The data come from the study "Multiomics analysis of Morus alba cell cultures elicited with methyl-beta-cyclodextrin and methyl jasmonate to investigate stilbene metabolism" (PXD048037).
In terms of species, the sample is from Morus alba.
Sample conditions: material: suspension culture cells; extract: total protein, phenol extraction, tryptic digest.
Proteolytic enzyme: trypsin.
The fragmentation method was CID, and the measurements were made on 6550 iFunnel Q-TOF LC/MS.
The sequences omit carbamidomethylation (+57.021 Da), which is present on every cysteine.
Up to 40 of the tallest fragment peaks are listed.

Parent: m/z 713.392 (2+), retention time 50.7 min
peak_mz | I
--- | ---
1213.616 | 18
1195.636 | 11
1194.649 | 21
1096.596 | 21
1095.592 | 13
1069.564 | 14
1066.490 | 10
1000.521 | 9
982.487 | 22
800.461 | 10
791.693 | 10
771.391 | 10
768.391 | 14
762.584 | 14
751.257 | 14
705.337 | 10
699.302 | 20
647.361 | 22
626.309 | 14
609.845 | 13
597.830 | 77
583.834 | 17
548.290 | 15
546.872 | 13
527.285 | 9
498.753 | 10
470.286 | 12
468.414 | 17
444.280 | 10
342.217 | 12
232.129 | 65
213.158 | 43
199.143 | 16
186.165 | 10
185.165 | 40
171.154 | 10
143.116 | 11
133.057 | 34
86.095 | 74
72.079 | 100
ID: VISGPGDKPMIVVN
Confidence: very high, 99%
Mods: none
Formula: C63H108N16O19S
Theoretical neutral mass: 1424.7697 Da
Explained intensity: 69%
Bond coverage: 7 of 13
Source protein: Heat shock 70 kDa protein 4 (L484_026318, W9R8D4)
Specificity: one end was not made by the enzyme
Residues the ladder does not order: V1-I2, S3-G4, P5-D7, K8-M10
Peak labels:
* 72.08 = immonium V
* 597.83 = b12++
* 86.10 = immonium L/I
* 232.13 = y2
* 213.16 = b2
* 185.17 = a2
* 133.06 = y1
* 982.49 = b10
* 647.36 = b13++
* 1194.65 = b12
* 1213.62 = y12
* 199.14 = VV internal
* 548.29 = b11++
* 626.31 = b7
* 1069.56 = y10
* 1095.59 = b11
* 800.46 = y7
* 444.28 = y4